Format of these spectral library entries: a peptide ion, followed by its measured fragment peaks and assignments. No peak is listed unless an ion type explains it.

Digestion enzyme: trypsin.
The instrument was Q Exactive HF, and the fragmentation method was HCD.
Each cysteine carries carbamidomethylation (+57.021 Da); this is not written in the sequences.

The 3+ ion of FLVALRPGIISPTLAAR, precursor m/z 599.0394
143.118|10 internal VA-CO
157.109|2 y1-H2O
157.134|2 internal AL-CO
158.093|3 y1-NH3
171.113|7 internal VA
173.129|18 internal IS-CO
175.119|18 y1
181.097|2 internal PT-H2O
185.092|2 internal SP
185.129|5 internal AL
185.165|4 internal LV-CO
187.144|2 internal TL-CO
197.129|4 internal TL-H2O
199.109|3 internal PT
201.123|3 internal IS
213.160|2 internal LV
215.140|4 internal TL
233.165|53 a2
261.160|23 b2
268.165|3 internal PGI
430.275|3 y4
440.296|8 internal VALR
628.380|15 y6
682.920|11 y13++
715.404|10 y7
718.441|42 y14++
759.467|3 y15-NH3++
767.974|94 y15++
768.476|100 y15++ isotope
824.522|13 y16++
828.499|4 y8
967.608|4 b9
1095.654|23 y11
Confidence in the match: 99%

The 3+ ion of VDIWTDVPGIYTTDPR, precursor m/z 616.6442
136.076|14 imm. Y
155.081|7 internal PG
159.092|9 imm. W
175.119|14 y1
187.108|1 a2
215.102|5 b2
237.124|1 internal YT-CO
254.160|3 y2-H2O
255.145|4 y2-NH3
265.119|1 internal YT
268.165|5 internal PGI
272.172|100 y2
288.133|1 internal WT
316.151|2 internal TDV
328.186|3 b3
385.152|1 internal WTD-H2O
403.160|5 internal WTD
481.193|1 internal YTTD
486.270|2 a4
488.245|2 y4
502.229|2 internal WTDV
514.268|4 b4
516.244|1 internal DIWT
589.294|8 y5
730.336|7 b6
734.345|1 y6-H2O
752.357|14 y6
811.397|1 b7-H2O
829.413|4 b7
922.465|6 y8
1001.500|1 y9-H2O
1019.516|8 y9
Confidence in the match: 99%

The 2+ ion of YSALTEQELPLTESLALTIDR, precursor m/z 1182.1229
175.119|9 y1
240.097|2 internal EQ-H2O
258.109|3 internal EQ
290.145|3 y2
304.129|7 b3-H2O
322.139|5 b3
359.155|3 internal TEQ
403.230|3 y3
488.200|3 internal TEQE
504.277|10 y4
617.366|5 y5
647.299|2 b6-H2O
688.408|6 y6
793.373|3 b7
888.525|6 y8
904.405|4 b8-H2O
905.394|1 b8-NH3
922.419|5 b8
1017.552|6 y9
1118.607|7 y10
1231.679|4 y11
1310.717|4 y12-H2O
1328.742|100 y12
1441.823|20 y13
1570.868|13 y14
1698.934|10 y15
1827.961|6 y16
1828.957|8 y16 isotope
1929.007|6 y17
Confidence in the match: 98%

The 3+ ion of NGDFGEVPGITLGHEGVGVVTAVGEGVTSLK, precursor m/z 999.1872
269.088|5 b3-H2O
270.072|9 b3-NH3
286.140|5 internal GEV
287.098|40 b3
334.139|14 internal FGE
347.229|8 y3
433.209|6 internal FGEV
434.164|7 b4
448.277|16 y4
474.160|5 b5-NH3
491.187|5 b5
602.220|9 b6-H2O
603.206|16 b6-NH3
604.366|15 y6
620.231|20 b6
701.281|6 b7-H2O
702.276|12 b7-NH3
719.298|13 b7
733.409|5 y7
790.431|40 y8
889.501|16 y9
955.026|5 y20++
960.544|11 y10
1005.545|9 y21++
1090.589|8 y23++
1130.117|12 y24-H2O++
1139.126|100 y24++
1188.667|14 y25++
1281.706|15 y27++
1355.238|7 y28++
1472.830|19 y16
1601.878|11 y17
1738.932|7 y18
1795.959|11 y19
Confidence in the match: 99%